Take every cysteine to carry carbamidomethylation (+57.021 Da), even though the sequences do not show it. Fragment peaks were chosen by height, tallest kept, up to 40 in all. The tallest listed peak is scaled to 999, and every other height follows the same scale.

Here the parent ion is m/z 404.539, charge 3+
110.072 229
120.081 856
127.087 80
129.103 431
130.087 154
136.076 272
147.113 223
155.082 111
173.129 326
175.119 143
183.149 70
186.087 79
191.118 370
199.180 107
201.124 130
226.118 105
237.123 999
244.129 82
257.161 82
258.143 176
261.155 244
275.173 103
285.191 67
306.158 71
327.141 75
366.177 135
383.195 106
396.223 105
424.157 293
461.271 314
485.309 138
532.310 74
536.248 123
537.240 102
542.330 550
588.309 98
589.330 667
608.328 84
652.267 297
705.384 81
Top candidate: DIHGNDVSLNK
Conf.: 99%
PTMs: none; Monoisotopic mass: 1210.5942 Da; Share of listed intensity explained: 36%; Bonds covered: 6 of 10; Organism: Apis mellifera; Order taken from the database: D1-H3, G4-N5, S8-L9
What each peak is: {"y1": 147.11, "y2": 261.16, "y4": 461.27, "b3": 366.18, "b5": 537.24, "b6": 652.27, "y1-18": 129.10, "y1-17": 130.09, "y2-17": 244.13, "y5-18": 542.33, "a2": 201.12, "internal HGND": 424.16, "immonium H": 110.07}

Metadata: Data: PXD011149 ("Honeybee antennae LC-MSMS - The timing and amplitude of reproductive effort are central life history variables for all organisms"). Species sampled: Apis mellifera. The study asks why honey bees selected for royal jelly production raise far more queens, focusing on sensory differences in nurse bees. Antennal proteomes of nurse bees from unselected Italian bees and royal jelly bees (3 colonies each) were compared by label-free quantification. Proteolysis: trypsin. Spectrometer: Q Exactive.